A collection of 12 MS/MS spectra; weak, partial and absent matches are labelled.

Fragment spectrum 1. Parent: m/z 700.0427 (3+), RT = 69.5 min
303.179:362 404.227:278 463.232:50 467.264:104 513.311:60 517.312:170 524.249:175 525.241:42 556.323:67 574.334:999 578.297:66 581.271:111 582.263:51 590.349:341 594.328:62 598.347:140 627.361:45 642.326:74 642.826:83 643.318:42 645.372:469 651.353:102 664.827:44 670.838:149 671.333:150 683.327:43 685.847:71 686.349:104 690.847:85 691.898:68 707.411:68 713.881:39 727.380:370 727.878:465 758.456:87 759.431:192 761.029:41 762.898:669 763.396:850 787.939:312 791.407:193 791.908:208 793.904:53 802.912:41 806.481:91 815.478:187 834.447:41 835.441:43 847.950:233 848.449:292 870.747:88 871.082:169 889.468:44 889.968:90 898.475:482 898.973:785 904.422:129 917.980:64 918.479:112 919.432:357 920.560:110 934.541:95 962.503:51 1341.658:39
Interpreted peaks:
y3+ 303.18
y4+ 404.23
y11++ 513.31
y5+ 517.31
b6+ 524.25
y6-H2O+ 556.32
y6+ 574.33
b7+ 581.27
y13++ 590.35
y7-H2O+ 627.36
y7+ 645.37
y8+ 758.46
y17++ 759.43
y18++ 787.94
y9+ 815.48
b11+ 919.43
Candidate sequences:
* GPP[Oxidation]GAQGPPGSPGPLGIAGLTGAR (prob. 0.35)

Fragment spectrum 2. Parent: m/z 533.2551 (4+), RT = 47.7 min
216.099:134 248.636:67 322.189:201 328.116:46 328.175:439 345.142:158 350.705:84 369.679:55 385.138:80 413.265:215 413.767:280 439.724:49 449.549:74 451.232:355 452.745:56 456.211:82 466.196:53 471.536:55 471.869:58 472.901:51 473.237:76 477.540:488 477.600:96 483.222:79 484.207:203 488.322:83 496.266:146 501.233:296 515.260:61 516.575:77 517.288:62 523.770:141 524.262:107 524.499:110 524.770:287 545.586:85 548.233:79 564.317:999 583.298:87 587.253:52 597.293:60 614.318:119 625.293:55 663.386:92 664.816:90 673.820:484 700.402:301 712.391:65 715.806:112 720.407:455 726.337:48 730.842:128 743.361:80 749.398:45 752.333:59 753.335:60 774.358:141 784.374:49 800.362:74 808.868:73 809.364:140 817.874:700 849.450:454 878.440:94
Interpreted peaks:
b5++ 248.64
DPD internal 328.12
b3+ 328.18
y6++ 350.71
y4+ 488.32
b5+ 496.27
b6+ 583.30
y11++ 625.29
y12-H2O++ 664.82
y12++ 673.82
y6+ 700.40
b14++ 715.81
y13++ 730.84
y14++ 774.36
b8+ 784.37
y15-H2O++ 808.87
y15-NH3++ 809.36
y15++ 817.87
Candidate sequences:
* RGNPASSNPPAEVDPDTVLR + a calcium ion in place of two protons (+37.947 Da) (site open) (prob. 0.40)

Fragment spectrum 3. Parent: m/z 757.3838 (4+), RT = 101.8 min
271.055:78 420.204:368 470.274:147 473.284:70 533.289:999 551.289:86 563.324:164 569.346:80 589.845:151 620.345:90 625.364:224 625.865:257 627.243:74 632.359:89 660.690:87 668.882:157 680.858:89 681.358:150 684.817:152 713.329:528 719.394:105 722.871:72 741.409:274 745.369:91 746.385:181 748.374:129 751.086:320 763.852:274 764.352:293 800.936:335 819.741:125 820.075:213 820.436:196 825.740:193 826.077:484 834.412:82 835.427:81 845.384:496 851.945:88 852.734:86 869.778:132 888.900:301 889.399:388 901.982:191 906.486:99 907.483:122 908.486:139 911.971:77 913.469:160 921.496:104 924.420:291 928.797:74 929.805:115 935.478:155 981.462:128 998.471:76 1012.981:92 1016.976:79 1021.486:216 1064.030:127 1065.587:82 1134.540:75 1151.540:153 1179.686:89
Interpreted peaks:
y3+ 420.20
y4+ 533.29
b6-H2O+ 563.32
y5+ 632.36
y11++ 684.82
y12++ 713.33
y6+ 719.39
y13++ 763.85
y13++ isotope 764.35
y7+ 834.41
y14++ 845.38
y15++ 888.90
y15++ isotope 889.40
y16++ 924.42
Candidate sequences:
* ELPAGINSIVAIASYTGYNQEDSVIMNR isolated at M+1 (prob. 0.90)
Formula: C131H209N35O45S
Explained intensity: 39%
Residues the ladder does not order: E1-I12, Y18-E21, M26-R28

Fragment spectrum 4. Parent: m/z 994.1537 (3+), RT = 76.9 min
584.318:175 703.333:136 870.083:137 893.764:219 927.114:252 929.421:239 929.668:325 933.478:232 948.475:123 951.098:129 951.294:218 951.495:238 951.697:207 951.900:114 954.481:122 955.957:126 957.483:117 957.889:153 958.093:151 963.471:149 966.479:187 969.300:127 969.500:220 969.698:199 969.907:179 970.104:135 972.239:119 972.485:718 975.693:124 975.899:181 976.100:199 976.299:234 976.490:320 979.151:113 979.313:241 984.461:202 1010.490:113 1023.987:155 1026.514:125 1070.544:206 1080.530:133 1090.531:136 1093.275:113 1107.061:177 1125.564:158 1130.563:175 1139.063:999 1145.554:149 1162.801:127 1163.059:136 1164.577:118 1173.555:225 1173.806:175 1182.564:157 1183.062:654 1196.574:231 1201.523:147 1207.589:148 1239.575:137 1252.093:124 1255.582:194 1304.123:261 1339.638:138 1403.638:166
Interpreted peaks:
b7+ 703.33
y23+++ 927.11
b9+ 929.42
y7+ 933.48
y15-H2O++ 948.48
y15++ 957.48
precursor-CH4SO+++ 972.49
b18++ 1023.99
y8+ 1070.54
b19++ 1080.53
y17++ 1090.53
y18-CH4SO++ 1107.06
y18-NH3++ 1130.56
y18++ 1139.06
y19-CH4SO++ 1164.58
y19++ 1196.57
y9+ 1207.59
y20-NH3++ 1252.09
y21++ 1304.12
y22++ 1339.64
Candidate sequences:
* SLTASQDPEHSLTEYIHHLEM[Oxidation]IQQR isolated at M+1 (prob. 0.90)
Formula: C127H199N37O44S
Explained intensity: 38%
Residues the ladder does not order: S1-L2, S5-Q6, S11-I16, E20-R25

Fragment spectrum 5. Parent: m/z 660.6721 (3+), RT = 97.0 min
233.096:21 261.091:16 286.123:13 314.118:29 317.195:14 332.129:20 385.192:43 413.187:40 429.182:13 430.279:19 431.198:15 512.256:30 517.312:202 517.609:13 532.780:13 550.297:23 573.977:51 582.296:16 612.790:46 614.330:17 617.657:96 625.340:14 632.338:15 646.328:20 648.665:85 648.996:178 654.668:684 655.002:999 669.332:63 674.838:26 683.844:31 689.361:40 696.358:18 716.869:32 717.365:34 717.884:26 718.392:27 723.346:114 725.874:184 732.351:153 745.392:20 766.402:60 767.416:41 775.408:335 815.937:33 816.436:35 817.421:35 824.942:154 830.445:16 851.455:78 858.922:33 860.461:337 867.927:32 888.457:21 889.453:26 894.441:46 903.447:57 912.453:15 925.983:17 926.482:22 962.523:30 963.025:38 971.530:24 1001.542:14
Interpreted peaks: none made
Candidate sequences: unassigned

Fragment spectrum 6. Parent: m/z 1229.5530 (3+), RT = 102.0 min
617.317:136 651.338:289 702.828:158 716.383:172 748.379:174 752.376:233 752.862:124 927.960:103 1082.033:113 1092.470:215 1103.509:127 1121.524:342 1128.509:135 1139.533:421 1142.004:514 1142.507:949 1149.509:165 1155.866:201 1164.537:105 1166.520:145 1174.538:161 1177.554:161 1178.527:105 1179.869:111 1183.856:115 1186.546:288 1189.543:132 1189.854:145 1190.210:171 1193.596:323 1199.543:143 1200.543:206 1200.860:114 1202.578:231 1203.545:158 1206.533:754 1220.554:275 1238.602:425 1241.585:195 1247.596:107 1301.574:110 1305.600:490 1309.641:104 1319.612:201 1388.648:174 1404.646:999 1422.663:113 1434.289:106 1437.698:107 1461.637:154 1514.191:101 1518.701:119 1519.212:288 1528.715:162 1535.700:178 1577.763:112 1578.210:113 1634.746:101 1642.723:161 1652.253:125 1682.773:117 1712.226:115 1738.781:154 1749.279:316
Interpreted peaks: none made
Candidate sequences: not identified

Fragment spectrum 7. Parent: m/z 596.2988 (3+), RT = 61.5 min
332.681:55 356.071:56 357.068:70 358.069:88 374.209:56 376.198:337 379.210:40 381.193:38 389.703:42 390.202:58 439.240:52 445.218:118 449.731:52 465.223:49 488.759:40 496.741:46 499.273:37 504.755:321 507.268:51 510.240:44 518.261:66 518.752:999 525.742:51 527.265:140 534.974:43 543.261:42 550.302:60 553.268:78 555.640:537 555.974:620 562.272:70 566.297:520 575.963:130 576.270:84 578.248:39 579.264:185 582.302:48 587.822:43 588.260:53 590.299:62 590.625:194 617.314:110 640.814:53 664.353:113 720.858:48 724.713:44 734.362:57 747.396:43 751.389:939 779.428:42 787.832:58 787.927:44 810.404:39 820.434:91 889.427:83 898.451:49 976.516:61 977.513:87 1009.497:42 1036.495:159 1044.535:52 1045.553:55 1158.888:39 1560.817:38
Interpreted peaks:
b7++ 332.68
y6++ 376.20
y3+ 379.21
b8-NH3++ 381.19
b8++ 389.70
b5+ 439.24
b9++ 445.22
y7++ 449.73
y8-NH3++ 496.74
y4+ 507.27
b10-NH3++ 510.24
b10++ 518.75
y9++ 562.27
precursor-H2O+++ 590.30
precursor-NH3+++ 590.63
b12++ 640.81
b7+ 664.35
y6-NH3+ 734.36
y6+ 751.39
b9+ 889.43
y7+ 898.45
y8+ 1009.50
b10+ 1036.50
Candidate sequences:
* RPAGGPQNQ[Ammonia-loss]FPFQFGR (prob. 0.30)
* RPAGGPQN[Ammonia-loss]QFPFQFGR (prob. 0.10)
The fragments leave the site open.

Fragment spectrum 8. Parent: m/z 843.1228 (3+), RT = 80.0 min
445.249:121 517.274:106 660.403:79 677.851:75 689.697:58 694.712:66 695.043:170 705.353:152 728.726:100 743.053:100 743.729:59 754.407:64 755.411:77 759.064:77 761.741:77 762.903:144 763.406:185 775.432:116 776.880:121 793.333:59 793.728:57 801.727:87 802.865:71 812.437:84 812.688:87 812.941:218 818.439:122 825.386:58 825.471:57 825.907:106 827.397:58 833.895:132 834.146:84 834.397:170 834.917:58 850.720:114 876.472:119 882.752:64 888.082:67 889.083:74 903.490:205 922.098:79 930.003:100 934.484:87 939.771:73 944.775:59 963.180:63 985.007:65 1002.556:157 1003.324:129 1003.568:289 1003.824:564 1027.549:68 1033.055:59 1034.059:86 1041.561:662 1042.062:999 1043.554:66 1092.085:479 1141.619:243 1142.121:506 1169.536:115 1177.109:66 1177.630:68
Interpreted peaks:
b4+ 445.25
y6+ 660.40
b12++ 677.85
b14++ 762.90
b14++ isotope 763.41
y7+ 775.43
b15++ 812.44
b15++ isotope 812.94
b16++ 876.47
y8+ 903.49
y9+ 1002.56
y9+ isotope 1003.57
b9+ 1027.55
y19-NH3++ 1033.06
y19++ 1041.56
y19++ isotope 1042.06
y20++ 1092.09
y21++ 1141.62
y21++ isotope 1142.12
Candidate sequences:
* MIVTPQSNRPVMGIVQDTLTAVR isolated at M+1 (prob. 0.90)
Formula: C108H188N32O33S2
Explained intensity: 52%
Residues the ladder does not order: M1-I2, P5-R9, P10-M12, G13-I14, T18-R23

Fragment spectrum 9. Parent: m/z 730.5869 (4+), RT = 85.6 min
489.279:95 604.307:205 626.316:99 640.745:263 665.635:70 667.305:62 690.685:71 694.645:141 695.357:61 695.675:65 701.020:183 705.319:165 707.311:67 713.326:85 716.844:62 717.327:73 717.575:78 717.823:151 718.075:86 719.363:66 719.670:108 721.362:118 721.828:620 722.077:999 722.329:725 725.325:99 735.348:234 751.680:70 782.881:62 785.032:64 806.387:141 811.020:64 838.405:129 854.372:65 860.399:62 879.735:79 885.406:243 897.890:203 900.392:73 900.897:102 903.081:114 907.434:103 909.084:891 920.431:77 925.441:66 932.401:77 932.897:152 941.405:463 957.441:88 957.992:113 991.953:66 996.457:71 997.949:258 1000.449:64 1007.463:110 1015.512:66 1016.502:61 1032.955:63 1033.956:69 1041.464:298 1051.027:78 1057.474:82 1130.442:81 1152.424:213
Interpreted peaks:
y4+ 489.28
y5+ 604.31
b8-H2O+ 707.31
b8+ 725.33
y6+ 735.35
y7+ 806.39
b9+ 838.41
y15++ 854.37
y16++ 897.89
b18++ 900.39
b18++ isotope 900.90
b10-H2O+ 907.43
y8+ 920.43
b10+ 925.44
y17-H2O++ 932.40
y17-NH3++ 932.90
y17++ 941.41
y18++ 997.95
b20++ 1000.45
y9+ 1007.46
y19-NH3++ 1032.96
y19++ 1041.46
b21++ 1057.47
Candidate sequences:
* GHADSVTGLSLSSEGSYLLSNAMDNTVR, carrying a calcium ion in place of two protons (+37.947 Da) at an undetermined site (prob. 0.40)

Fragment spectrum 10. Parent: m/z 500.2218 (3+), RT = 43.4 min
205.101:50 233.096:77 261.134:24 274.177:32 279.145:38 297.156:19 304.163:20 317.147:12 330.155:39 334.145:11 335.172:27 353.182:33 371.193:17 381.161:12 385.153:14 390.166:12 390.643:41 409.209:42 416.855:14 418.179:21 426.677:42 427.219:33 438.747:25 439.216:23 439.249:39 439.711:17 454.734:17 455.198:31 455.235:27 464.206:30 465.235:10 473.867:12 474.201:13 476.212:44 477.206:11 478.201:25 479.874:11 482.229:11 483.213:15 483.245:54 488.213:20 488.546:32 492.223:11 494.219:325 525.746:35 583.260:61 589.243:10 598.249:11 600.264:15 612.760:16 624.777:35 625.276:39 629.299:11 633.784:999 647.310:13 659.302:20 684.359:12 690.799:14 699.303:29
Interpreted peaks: none made
Candidate sequences: not identified

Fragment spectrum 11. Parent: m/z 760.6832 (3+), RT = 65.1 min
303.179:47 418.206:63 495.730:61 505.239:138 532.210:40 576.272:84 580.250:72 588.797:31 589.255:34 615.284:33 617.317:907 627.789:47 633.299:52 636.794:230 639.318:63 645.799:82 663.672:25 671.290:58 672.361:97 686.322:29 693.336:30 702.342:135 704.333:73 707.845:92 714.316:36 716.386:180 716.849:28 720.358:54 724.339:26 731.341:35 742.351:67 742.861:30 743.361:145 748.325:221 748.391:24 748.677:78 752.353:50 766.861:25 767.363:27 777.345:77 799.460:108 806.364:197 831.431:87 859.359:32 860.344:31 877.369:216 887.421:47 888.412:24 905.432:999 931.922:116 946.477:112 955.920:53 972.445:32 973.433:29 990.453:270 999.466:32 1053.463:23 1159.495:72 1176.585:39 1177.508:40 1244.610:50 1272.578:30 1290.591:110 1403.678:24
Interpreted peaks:
y2+ 303.18
y3+ 418.21
y8++ 495.73
y4+ 505.24
y5-H2O+ 615.28
y5+ 633.30
y6+ 748.33
y13++ 752.35
b6+ 777.35
y7-H2O+ 859.36
y7-NH3+ 860.34
y7+ 877.37
y8-H2O+ 972.45
y8-NH3+ 973.43
y8+ 990.45
b10-H2O+ 1159.50
b10+ 1177.51
b11-H2O+ 1272.58
b11+ 1290.59
b12+ 1403.68
Candidate sequences:
* [Formyl]-QQIESYPTDSILEDQSDQR (prob. 0.80)
* QQIES[Formyl]YPTDSILEDQSDQR (prob. 0.05)
The fragments leave the site open.

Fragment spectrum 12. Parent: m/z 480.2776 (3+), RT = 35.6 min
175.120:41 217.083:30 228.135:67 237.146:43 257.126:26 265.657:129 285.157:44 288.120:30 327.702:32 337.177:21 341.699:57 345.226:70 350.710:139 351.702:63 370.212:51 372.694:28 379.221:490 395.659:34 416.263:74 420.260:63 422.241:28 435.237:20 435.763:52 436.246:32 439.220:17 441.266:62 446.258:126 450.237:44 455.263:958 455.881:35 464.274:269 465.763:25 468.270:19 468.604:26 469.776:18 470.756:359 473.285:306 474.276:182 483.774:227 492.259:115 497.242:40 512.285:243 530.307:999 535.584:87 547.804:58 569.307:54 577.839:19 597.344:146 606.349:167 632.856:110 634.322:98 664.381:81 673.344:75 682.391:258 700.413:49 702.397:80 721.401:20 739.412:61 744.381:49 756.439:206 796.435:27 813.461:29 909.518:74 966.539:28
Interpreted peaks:
y1+ 175.12
b3+ 228.14
y4++ 237.15
b4+ 285.16
y3+ 416.26
b6+ 455.26
y8++ 464.27
y4+ 473.29
precursor-H2O+++ 474.28
b11++ 483.77
b7+ 512.29
y11++ 577.84
y12-H2O++ 597.34
y12++ 606.35
b14++ 632.86
b11+ 966.54
Candidate sequences:
* LGGGLGGKKES[Dehydrated]GQLR (prob. 0.55)
* LGGGLGGKKE[Dehydrated]SGQLR (prob. 0.30)
The fragments leave the site open.

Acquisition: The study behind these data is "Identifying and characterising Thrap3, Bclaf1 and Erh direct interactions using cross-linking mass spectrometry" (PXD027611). The biological source of the sample is Mus musculus. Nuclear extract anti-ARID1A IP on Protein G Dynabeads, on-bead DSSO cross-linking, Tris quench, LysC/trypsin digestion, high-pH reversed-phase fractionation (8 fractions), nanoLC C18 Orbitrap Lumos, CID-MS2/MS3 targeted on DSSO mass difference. The proteins were cleaved with trypsin. The measurements used Orbitrap Fusion Lumos as the mass spectrometer and CID for fragmentation.